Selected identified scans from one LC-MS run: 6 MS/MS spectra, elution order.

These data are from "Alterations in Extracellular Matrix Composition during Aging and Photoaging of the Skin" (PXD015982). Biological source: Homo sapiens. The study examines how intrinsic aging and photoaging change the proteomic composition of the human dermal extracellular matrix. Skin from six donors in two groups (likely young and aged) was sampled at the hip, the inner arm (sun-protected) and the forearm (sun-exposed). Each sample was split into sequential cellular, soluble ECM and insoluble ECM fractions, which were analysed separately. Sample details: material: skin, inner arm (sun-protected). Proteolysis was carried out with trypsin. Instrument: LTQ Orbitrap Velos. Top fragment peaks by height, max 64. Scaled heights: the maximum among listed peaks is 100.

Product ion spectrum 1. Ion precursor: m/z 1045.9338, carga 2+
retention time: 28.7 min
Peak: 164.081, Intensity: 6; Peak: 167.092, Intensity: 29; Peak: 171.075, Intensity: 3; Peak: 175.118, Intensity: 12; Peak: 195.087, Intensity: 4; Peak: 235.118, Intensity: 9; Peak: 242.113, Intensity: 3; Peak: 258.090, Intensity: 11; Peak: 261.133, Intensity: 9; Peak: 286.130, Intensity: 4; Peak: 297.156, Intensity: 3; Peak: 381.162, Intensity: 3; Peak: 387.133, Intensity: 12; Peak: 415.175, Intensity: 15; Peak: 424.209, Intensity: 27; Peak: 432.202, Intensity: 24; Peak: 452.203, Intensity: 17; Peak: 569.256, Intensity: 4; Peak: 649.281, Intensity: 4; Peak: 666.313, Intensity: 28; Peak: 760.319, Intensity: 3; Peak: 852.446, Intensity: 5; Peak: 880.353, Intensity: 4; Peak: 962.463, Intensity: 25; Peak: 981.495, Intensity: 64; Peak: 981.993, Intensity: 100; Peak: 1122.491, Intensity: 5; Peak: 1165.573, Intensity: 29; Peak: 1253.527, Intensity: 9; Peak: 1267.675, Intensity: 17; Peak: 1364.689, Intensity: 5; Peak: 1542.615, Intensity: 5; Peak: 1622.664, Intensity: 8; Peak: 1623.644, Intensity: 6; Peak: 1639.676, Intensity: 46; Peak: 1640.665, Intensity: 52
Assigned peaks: 175.118 = y1 +R, 432.202 = y3 +PC[Carbamidomethyl], 569.256 = y4 +H, 666.313 = y5 +P, 962.463 = y8 +PAQ, 1122.491 = y9 +C[Carbamidomethyl], 1253.527 = y10 +M, 1542.615 = y12 +C[Carbamidomethyl]E, 1639.676 = y13 +P, 452.203 = b4, 415.175 = y3-NH3, 649.281 = y5-NH3, 880.353 = y14-NH3^2, 424.209 = a4, 297.156 = internal PAQ, 387.133 = internal PC[Carbamidomethyl]E
Top candidate: AWGHPC[Carbamidomethyl]EMC[Carbamidomethyl]PAQPHPC[Carbamidomethyl]R, probability 99%
Mods: carbamidomethylation on C6, carbamidomethylation on C9 and carbamidomethylation on C16; Formula: C87H127N29O24S4; Backbone bonds with an ion: 9 of 16; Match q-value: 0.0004; From protein: Fibrillin-1 (FBN1, P35555); Neutral mass: 2089.853 Da

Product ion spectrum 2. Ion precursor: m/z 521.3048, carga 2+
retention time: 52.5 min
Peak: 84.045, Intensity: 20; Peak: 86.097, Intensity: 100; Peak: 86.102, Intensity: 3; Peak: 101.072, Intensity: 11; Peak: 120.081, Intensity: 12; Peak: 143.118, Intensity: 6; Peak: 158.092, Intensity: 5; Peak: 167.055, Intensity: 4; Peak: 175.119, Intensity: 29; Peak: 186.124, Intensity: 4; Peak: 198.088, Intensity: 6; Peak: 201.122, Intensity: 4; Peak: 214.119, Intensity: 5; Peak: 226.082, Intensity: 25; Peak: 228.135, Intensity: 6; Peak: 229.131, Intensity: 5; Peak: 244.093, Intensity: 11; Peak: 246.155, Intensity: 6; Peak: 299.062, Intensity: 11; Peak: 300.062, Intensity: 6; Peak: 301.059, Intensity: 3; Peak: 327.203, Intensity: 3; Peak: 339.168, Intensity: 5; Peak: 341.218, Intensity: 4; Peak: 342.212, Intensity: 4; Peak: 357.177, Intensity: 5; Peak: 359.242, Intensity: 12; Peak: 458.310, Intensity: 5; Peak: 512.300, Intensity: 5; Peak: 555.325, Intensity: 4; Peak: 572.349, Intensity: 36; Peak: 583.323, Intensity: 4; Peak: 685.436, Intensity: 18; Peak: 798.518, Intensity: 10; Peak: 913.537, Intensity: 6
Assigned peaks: 175.119 = y1 +R, 246.155 = y2 +A, 359.242 = y3 +L, 458.310 = y4 +V, 572.349 = y5 +N, 685.436 = y6 +L, 798.518 = y7 +L, 913.537 = y8 +D, 244.093 = b2 +QD, 357.177 = b3 +L, 158.092 = y1-NH3, 229.131 = y2-NH3, 342.212 = y3-NH3, 555.325 = y5-NH3, 226.082 = b2-H2O, 339.168 = b3-H2O, 101.072 = a1, 512.300 = prec-H2O^2, 186.124 = internal NV-CO, 214.119 = internal NV, 228.135 = internal LN, 327.203 = internal LNV, 341.218 = internal LLN, 84.045 = imm Q-NH3, 86.097 = imm L/I
Top candidate: QDLLNVLAR, probability 99%
Mods: none; Formula: C45H80N14O14; Backbone bonds with an ion: 8 of 8; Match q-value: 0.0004; From protein: PAT complex subunit CCDC47 (CCDC47, Q96A33); Neutral mass: 1040.595 Da

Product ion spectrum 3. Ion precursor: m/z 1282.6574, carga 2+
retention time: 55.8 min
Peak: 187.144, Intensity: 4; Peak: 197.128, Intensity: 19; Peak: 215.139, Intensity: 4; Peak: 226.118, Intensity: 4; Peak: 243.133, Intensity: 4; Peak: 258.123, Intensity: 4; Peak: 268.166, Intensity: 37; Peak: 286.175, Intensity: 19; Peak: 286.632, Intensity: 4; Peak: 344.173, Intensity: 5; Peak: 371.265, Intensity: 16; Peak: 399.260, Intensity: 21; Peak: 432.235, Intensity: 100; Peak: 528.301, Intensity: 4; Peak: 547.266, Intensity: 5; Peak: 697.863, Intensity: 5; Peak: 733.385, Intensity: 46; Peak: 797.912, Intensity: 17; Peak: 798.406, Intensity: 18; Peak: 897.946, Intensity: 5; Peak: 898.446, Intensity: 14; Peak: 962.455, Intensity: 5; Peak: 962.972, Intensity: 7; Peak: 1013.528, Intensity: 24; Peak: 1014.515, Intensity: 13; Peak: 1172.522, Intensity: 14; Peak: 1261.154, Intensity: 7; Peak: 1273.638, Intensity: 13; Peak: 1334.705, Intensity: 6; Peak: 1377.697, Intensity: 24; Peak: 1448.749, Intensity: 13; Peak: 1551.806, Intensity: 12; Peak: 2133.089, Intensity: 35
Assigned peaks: 432.235 = y3 +AWR, 547.266 = y4 +D, 1013.528 = y8, 697.863 = y12^2, 733.385 = y13^2 +A, 797.912 = y14^2 +E, 897.946 = y16^2 +AE, 962.455 = y17^2 +E, 215.139 = b2 +LT, 286.175 = b3 +A, 399.260 = b4 +I, 1551.806 = b15, 2133.089 = b20, 344.173 = y2-NH3, 898.446 = y7-H2O, 1448.749 = y13-NH3, 197.128 = b2-H2O, 268.166 = b3-H2O, 1377.697 = b14-H2O, 187.144 = a2, 371.265 = a4, 1273.638 = prec-H2O^2, 226.118 = internal PQ, 243.133 = internal IE, 258.123 = internal AW, 798.406 = y14^2 iso1
Top candidate: LTAIIEEAEEAPGARPQLQDAWR, probability 99%
Mods: none; Formula: C112H178N32O37; Backbone bonds with an ion: 11 of 22; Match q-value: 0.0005; From protein: Epiplakin (EPPK1, P58107); Neutral mass: 2563.300 Da

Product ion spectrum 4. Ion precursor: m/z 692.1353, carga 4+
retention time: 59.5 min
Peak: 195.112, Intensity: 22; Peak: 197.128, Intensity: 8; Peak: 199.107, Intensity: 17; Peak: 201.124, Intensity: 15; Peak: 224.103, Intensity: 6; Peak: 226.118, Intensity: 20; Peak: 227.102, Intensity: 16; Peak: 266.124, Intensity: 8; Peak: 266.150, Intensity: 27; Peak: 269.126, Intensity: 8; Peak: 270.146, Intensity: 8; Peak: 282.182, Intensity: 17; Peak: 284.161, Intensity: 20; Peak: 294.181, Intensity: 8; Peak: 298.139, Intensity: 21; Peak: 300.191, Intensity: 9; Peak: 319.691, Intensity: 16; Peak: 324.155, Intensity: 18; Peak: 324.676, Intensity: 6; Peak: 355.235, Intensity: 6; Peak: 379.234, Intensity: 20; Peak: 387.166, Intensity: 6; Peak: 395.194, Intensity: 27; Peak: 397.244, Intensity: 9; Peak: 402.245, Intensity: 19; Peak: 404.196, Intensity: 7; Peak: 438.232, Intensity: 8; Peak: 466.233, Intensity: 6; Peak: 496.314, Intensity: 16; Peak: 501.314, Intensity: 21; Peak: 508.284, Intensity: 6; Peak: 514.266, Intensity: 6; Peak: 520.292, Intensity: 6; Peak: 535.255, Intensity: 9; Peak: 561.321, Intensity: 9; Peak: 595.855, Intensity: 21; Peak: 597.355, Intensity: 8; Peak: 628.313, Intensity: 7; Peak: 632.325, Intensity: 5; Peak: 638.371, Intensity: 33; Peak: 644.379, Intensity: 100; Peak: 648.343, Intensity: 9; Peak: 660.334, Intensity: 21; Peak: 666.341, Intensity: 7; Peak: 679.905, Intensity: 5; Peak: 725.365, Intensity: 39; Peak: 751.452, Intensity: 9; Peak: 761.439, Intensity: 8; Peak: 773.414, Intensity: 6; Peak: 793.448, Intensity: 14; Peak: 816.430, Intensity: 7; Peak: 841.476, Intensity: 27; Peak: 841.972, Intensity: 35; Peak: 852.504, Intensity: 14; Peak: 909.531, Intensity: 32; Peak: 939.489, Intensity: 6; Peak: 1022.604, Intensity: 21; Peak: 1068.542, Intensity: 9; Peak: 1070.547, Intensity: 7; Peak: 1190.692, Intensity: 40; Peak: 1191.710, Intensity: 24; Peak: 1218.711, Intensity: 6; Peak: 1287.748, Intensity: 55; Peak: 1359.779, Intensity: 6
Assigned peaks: 402.245 = y3 +VQR, 501.314 = y4 +V, 638.371 = y5 +H, 319.691 = y5^2, 751.452 = y6 +L, 852.504 = y7 +T, 909.531 = y8 +G, 1022.604 = y9 +L, 1190.692 = y11 +PA, 595.855 = y11^2, 1287.748 = y12 +P, 644.379 = y12^2, 679.905 = y13^2 +A, 841.476 = y16^2 +PPE, 561.321 = y16^3, 761.439 = y22^3, 466.233 = b5-H2O, 666.341 = b7-H2O, 195.112 = internal PP, 199.107 = internal TP, 201.124 = internal SI, 227.102 = internal PE, 266.150 = internal APP, 282.182 = internal PAL, 284.161 = internal PVS, 298.139 = internal PEA, 300.191 = internal VSI, 324.155 = internal PPE, 379.234 = internal PPAL, 395.194 = internal PPEA, 397.244 = internal PVSI, 496.314 = internal PVSIV, 841.972 = y16^2 iso1
Top candidate: EGTPVSIVVTTPPEAPPALGTLHVVQR, probability 90%
Mods: none; Formula: C124H205N33O38; Backbone bonds with an ion: 12 of 26; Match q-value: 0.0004; From protein: Collagen alpha-1(VII) chain (COL7A1, Q02388); Neutral mass: 2764.512 Da
Further peaks fit a co-eluting peptide: VPTAIHQLYLDSNKIETIPNGYFK, 4+, precursor 691.12. Ions: 197.128 = b2, 294.181 = y2, 514.266 = y4, 628.313 = y5, 725.365 = y6, 939.489 = y8, 1068.542 = y9

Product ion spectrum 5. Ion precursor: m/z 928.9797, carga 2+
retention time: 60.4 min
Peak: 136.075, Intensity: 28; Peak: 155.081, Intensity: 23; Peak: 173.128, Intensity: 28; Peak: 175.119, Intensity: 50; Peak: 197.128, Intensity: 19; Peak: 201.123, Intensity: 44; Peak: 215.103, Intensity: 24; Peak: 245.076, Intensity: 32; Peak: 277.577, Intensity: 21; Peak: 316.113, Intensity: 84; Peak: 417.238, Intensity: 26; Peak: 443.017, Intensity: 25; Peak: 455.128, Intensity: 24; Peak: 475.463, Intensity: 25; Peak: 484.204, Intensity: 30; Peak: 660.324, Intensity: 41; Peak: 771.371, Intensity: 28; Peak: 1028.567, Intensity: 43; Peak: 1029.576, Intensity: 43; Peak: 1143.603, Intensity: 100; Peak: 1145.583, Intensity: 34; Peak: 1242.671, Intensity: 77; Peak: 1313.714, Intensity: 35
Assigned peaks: 175.119 = y1 +R, 417.238 = y3 +EL, 660.324 = y5 +NE, 1028.567 = y9, 1143.603 = y10 +D, 1242.671 = y11 +V, 1313.714 = y12 +A, 201.123 = b2 +LS, 173.128 = a2, 215.103 = internal VD, 245.076 = internal DE, 316.113 = internal DEA, 1029.576 = y9 iso1
Top candidate: LSVDEAVDVGLVNEELR, probability 99%
Mods: none; Formula: C79H133N21O30; Backbone bonds with an ion: 8 of 16; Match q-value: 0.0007; From protein: Epiplakin (EPPK1, P58107); Neutral mass: 1855.945 Da

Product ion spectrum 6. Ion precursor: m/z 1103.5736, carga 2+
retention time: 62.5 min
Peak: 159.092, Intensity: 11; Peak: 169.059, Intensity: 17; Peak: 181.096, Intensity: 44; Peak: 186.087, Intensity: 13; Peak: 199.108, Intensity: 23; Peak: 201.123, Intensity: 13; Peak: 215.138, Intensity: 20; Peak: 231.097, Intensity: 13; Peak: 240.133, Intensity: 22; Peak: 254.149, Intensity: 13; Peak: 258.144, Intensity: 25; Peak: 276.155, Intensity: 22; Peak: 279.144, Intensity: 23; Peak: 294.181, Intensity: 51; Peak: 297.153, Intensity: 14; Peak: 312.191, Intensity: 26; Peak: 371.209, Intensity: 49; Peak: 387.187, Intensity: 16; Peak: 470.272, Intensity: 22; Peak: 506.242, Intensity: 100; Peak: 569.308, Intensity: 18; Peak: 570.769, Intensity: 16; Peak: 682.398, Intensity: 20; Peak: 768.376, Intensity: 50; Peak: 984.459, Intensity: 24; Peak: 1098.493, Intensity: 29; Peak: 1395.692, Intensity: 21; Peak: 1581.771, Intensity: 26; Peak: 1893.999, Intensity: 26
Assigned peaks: 276.155 = y2 +EK, 506.242 = y4 +TE, 768.376 = y6 +YV, 984.459 = y8 +SE, 1098.493 = y9 +N, 1395.692 = y12 +ALL, 1581.771 = y13 +W, 186.087 = b2 +GQ, 258.144 = y2-H2O, 387.187 = y3-H2O, 169.059 = b2-NH3, 297.153 = b3-NH3, 181.096 = internal PT-H2O, 199.108 = internal PT, 201.123 = internal VT, 215.138 = internal TL, 231.097 = internal TE, 294.181 = internal PTL-H2O, 312.191 = internal PTL, 371.209 = internal LWA, 569.308 = internal PTLWA, 159.092 = imm W
Top candidate: GQKPTLWALLNSEYVTEEK, probability 90%
Mods: none; Formula: C100H156N24O32; Backbone bonds with an ion: 8 of 18; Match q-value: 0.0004; From protein: Epiplakin (EPPK1, P58107); Neutral mass: 2205.133 Da